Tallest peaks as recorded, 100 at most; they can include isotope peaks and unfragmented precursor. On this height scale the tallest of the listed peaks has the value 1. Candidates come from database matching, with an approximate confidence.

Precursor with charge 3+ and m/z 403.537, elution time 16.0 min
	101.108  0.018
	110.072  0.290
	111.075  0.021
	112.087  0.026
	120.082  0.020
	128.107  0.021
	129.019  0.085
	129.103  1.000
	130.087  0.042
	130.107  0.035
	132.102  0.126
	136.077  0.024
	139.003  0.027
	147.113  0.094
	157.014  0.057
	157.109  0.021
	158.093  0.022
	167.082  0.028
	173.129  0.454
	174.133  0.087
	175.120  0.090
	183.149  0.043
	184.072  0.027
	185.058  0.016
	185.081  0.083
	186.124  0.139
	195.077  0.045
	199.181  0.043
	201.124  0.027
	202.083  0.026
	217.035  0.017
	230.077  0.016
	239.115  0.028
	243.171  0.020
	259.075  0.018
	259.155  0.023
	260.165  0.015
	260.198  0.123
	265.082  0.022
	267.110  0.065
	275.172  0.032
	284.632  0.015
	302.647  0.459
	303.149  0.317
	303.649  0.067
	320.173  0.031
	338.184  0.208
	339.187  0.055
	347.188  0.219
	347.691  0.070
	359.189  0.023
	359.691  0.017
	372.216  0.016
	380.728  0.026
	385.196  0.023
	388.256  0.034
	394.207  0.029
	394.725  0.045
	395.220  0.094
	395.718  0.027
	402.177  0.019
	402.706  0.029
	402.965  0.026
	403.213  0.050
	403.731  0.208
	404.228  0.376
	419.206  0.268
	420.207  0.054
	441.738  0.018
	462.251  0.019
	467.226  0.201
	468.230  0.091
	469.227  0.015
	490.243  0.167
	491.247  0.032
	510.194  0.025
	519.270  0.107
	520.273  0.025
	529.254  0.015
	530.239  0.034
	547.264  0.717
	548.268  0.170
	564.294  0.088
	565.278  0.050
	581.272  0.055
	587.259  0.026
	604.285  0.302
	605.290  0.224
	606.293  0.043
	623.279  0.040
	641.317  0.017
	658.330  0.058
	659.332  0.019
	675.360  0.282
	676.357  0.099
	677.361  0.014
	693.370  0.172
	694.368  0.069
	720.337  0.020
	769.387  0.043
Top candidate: NDPLGAHEDIK
How sure: 90%
Formula: C51H81N15O19
Monoisotopic mass: 1207.5833 Da
Intensity explained: 19%
Cleavages seen: 6 of 10
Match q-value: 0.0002
Species: Saccharomyces cerevisiae
Measured neutral mass: 1207.589 Da
Residues the ladder does not order: N1-D2, G5-A6, H7-D9
Ion assignments: 101.108 K immonium, 110.072 H immonium, 111.075 H immonium isotope, 129.103 y1-H2O, 130.087 y1-NH3, 130.107 y1-H2O isotope, 147.113 y1, 202.083 a2, 230.077 b2, 243.171 y2-NH3, 260.198 y2, 385.196 y7^2, 441.738 y8^2, 641.317 y5, 769.387 y7
Likely interfering peptide: RFDAGKI, charge 2, m/z 403.73; its peaks: 132.102 y1, 388.256 y4, 419.206 b3, 490.243 b4, 547.264 b5, 675.360 b6

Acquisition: In terms of species, the sample is from Saccharomyces cerevisiae. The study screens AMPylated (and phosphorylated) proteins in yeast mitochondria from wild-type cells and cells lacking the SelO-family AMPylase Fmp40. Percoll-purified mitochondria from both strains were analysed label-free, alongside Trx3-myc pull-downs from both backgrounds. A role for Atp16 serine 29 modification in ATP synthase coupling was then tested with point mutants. The sample: material: mitochondria; genotype: fmp40 deletion; method: Orbitrap Exploris 480, DDA positive mode. The digest was prepared with trypsin. Fragment ions were generated by HCD.